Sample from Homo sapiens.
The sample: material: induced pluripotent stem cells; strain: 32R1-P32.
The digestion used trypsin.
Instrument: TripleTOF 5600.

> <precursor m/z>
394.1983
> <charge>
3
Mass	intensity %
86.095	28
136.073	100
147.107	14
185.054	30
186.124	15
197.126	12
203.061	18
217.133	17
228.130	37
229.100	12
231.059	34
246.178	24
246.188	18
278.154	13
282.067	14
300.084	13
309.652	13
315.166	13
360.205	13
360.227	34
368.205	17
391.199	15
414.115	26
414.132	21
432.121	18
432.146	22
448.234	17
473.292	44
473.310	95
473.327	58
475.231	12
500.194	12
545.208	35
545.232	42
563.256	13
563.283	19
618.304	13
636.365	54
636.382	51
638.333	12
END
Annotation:
ion	m/z
immonium L/I	86.095
immonium Y	136.073
a2+	203.061
b2+	231.059
y2+	246.178
internal SNL	315.166
y5+	636.365
Top hit: DDSNLYINVK 0.99
Elemental formula: C51H81N13O19
Calculated mass: 1179.5772 Da
Share of listed intensity explained: 25%
Bonds covered: 3 of 9
Precursor neutral mass: 1179.573 Da